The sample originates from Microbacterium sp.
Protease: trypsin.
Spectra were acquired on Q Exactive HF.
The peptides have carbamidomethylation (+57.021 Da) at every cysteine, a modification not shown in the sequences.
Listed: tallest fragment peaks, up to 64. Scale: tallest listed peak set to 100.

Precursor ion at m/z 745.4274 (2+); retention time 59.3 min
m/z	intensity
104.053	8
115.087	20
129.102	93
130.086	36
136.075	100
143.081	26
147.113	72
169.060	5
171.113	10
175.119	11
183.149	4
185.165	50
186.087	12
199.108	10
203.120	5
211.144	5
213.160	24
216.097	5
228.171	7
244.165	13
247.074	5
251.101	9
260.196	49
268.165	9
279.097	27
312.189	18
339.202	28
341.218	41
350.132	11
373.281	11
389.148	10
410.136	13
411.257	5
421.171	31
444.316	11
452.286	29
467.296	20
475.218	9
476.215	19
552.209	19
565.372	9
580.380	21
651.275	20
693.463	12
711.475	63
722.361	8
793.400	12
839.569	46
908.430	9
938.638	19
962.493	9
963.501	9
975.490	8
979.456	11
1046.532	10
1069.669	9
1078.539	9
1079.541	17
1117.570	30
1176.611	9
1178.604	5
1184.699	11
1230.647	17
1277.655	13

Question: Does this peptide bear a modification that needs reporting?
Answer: No, there is none to report.

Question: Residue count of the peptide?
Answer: 14 amino acid residues.

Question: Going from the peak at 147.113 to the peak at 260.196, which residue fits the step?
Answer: Gap 113.083: leucine or isoleucine (L/I), residue mass 113.084.

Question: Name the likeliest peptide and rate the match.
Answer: AAYDMVKPAVAIIK [firm]

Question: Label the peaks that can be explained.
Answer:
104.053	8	imm. M
115.087	20	a2
129.102	93	y1-H2O
130.086	36	y1-NH3
136.075	100	imm. Y
143.081	26	b2
147.113	72	y1
169.060	5	?
171.113	10	int(AV)
175.119	11	?
183.149	4	?
185.165	50	?
186.087	12	?
199.108	10	?
203.120	5	?
211.144	5	?
213.160	24	?
216.097	5	?
228.171	7	int(VK)
244.165	13	?
247.074	5	int(DM)
251.101	9	int(YD-CO)
260.196	49	y2
268.165	9	int(PAV)
279.097	27	int(YD)
312.189	18	?
339.202	28	int(PAVA)
341.218	41	?
350.132	11	int(AYD)
373.281	11	y3
389.148	10	?
410.136	13	int(YDM)
411.257	5	?
421.171	31	b4
444.316	11	y4
452.286	29	int(PAVAI)
467.296	20	?
475.218	9	?
476.215	19	?
552.209	19	b5
565.372	9	int(PAVAII)
580.380	21	?
651.275	20	b6
693.463	12	?
711.475	63	y7
722.361	8	?
793.400	12	?
839.569	46	y8
908.430	9	?
938.638	19	y9
962.493	9	?
963.501	9	?
975.490	8	?
979.456	11	?
1046.532	10	b10
1069.669	9	y10
1078.539	9	?
1079.541	17	?
1117.570	30	b11
1176.611	9	?
1178.604	5	?
1184.699	11	y11
1230.647	17	b12
1277.655	13	?

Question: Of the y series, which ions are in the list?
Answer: y1, y2, y3, y4, y7, y8, y9, y10 and y11.

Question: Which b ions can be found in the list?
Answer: b2, b4, b5, b6, b10, b11 and b12.

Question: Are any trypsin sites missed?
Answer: No site was missed.